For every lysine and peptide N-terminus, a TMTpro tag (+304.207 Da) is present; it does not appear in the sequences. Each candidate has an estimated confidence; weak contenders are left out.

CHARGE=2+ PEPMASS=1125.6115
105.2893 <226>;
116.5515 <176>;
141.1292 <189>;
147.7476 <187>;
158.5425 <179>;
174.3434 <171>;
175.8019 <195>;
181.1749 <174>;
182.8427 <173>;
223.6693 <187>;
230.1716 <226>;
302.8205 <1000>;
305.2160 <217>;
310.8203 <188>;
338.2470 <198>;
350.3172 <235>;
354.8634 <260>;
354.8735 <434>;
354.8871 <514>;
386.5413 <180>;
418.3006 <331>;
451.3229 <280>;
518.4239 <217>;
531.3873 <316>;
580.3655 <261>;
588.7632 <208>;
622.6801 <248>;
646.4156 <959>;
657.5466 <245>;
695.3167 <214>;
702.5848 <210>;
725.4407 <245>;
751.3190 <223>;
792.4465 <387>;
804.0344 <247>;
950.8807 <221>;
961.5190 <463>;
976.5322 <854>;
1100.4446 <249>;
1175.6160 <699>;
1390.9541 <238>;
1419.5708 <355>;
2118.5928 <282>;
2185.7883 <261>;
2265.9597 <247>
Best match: LLDAEDVDVPSPDEK
Est. probability: 99%
Formula: C86[13C]14H162N18[15N]4O35
Calculated monoisotopic mass: 2249.1924 Da
Mass error: +7.1 ppm
Share of listed intensity explained: 35%
Bonds covered: 9 of 14
Source protein: Microtubule-actin cross-linking factor 1, isoforms 1/2/3/4 (Macf1, Q9QXZ0)
Organism: Mus musculus
Observed mass: 2249.208 Da
Fragment ions: 305.2160 = intact tag, 418.3006 = b1, 451.3229 = y1, 531.3873 = b2, 580.3655 = y2, 646.4156 = b3, 792.4465 = y4, 961.5190 = b6, 976.5322 = y6, 1175.6160 = b8

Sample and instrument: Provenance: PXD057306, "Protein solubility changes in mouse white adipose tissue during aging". Organism of origin: Mus musculus. Tissue fractions run on short SDS gels, in-gel trypsin digestion, 18-plex TMT labeling, pooling, basic pH reverse phase fractionation; nano C18 90 min gradient, Q Exactive HF data-dependent HCD MS/MS. Conditions of this sample: run type: fraction series; material: white adipose tissue; fraction: basic pH reverse phase fraction 19. Protease: trypsin. For these measurements the instrument was Q Exactive HF and fragmentation was done by HCD.